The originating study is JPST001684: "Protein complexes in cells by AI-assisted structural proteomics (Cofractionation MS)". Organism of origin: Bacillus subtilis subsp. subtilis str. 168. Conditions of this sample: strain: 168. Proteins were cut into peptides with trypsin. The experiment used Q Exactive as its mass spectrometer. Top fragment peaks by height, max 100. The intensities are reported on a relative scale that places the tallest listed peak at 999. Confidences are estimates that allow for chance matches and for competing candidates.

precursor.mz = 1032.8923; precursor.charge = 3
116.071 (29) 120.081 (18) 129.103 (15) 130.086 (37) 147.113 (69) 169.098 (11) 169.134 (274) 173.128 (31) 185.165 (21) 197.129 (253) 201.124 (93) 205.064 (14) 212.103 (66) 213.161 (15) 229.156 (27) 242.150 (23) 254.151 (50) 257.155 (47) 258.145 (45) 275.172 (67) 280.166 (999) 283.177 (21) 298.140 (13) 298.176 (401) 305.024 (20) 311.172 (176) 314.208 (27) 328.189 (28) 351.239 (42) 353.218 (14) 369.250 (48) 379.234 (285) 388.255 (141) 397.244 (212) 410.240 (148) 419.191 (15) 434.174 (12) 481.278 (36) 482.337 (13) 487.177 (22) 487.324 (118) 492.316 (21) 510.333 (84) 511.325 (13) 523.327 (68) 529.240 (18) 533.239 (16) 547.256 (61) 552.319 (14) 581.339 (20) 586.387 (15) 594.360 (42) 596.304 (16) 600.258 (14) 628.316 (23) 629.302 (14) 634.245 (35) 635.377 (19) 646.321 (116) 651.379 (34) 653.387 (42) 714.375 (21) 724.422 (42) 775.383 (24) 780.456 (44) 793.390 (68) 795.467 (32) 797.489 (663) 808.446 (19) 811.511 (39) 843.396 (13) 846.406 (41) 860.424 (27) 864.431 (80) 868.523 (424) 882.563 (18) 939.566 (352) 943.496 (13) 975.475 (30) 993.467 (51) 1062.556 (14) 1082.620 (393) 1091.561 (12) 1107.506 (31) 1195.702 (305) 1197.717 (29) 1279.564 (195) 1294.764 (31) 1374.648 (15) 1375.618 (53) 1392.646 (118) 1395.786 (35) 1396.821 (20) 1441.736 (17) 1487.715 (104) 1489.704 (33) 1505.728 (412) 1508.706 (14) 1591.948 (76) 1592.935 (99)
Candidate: IGM(ox)TQVFAENGDLIPVTVIE(me)AAPNVVLQK
Match confidence: 90%
Other contenders: nothing close
Molecular formula: C139H230N34O43S; Theoretical neutral mass: 3095.6577 Da; Matched intensity: 83%; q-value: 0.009; Source protein: Large ribosomal subunit protein uL3 (rplC, P42920); Organism: Bacillus subtilis; Order taken from the database: I1-T4, G11-D12, P15-T17, P23-N24
Annotation: 147.113 (y1 +K), 275.172 (y2 +Q), 388.255 (y3 +L), 487.324 (y4 +V), 586.387 (y5 +V), 797.489 (y7 +PN), 868.523 (y8 +A), 939.566 (y9 +A), 1082.620 (y10 +E(me)), 1195.702 (y11 +I), 1294.764 (y12 +V), 1591.948 (y15 +PVT), 419.191 (b4), 547.256 (b5 +Q), 646.321 (b6 +V), 793.390 (b7 +F), 864.431 (b8 +A), 993.467 (b9 +E), 1107.506 (b10 +N), 1279.564 (b12 +GD), 1392.646 (b13 +L), 1505.728 (b14 +I), 129.103 (y1-H2O), 130.086 (y1-NH3), 258.145 (y2-NH3), 780.456 (y7-NH3), 254.151 (b3-CH4SO), 529.240 (b5-H2O), 628.316 (b6-H2O), 629.302 (b6-NH3), 775.383 (b7-H2O), 846.406 (b8-H2O), 975.475 (b9-H2O), 1374.648 (b13-H2O), 1375.618 (b13-NH3), 1441.736 (b14-CH4SO), 1487.715 (b14-H2O), 169.098 (AP internal), 169.134 (PV-CO internal), 173.128 (VT-CO internal), 185.165 (VI-CO internal), 197.129 (PV internal), 201.124 (VT internal), 205.064 (GM(ox) internal), 212.103 (PN internal), 213.161 (VI internal), 242.150 (LQ internal), 280.166 (PVT-H2O internal), 298.176 (PVT internal), 311.172 (PNV internal), 314.208 (TVI internal), 328.189 (IE(me)A internal), 397.244 (PVTV internal), 410.240 (PNVV internal), 651.379 (PNVVLQ internal), 653.387 (PVTVIE(me) internal), 120.081 (immonium F)